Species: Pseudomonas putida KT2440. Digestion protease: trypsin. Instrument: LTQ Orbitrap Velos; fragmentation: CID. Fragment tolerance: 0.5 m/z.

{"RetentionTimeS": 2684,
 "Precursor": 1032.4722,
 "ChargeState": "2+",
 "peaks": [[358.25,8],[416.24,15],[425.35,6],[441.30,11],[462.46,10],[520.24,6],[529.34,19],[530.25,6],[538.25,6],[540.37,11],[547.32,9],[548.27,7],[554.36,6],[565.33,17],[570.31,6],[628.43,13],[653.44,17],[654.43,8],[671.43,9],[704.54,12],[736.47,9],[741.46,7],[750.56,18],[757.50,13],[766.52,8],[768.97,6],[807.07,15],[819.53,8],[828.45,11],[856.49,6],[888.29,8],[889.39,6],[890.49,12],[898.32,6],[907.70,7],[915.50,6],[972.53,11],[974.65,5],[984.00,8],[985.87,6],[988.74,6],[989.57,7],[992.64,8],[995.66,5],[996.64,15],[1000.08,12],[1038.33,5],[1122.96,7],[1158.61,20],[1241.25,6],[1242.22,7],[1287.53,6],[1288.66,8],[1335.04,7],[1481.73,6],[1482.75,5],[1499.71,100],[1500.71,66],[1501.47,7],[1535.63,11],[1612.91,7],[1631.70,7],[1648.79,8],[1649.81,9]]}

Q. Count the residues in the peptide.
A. It contains 20 residues.

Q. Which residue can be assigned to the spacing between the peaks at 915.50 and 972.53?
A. Subtraction gives 57.03, which matches the residue mass of glycine (G) (57.02).

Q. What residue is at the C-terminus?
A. Arginine, written R.

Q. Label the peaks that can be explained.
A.
- 416.24: y4
- 529.34: y5 +L
- 628.43: y6 +V
- 757.50: y7 +E
- 828.45: y8 +A
- 915.50: y9 +S
- 972.53: y10 +G
- 1158.61: y12 +EG
- 1287.53: y13 +E
- 1499.71: y15 +PD
- 750.56: y15^2
- 1612.91: y16 +L
- 807.07: y16^2
- 907.70: y18^2 +SN
- 565.33: b5
- 1535.63: b15
- 1648.79: b16 +L
- 1481.73: y15-18
- 741.46: y15-18^2
- 547.32: b5-18
- 888.29: b8-18
- 1631.70: b16-17
- 530.25: y5 isotope
- 1500.71: y15 isotope
- 1649.81: b16 isotope

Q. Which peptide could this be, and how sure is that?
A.
1. SYSNLPDEEGGSAEVLGPSR [0.99]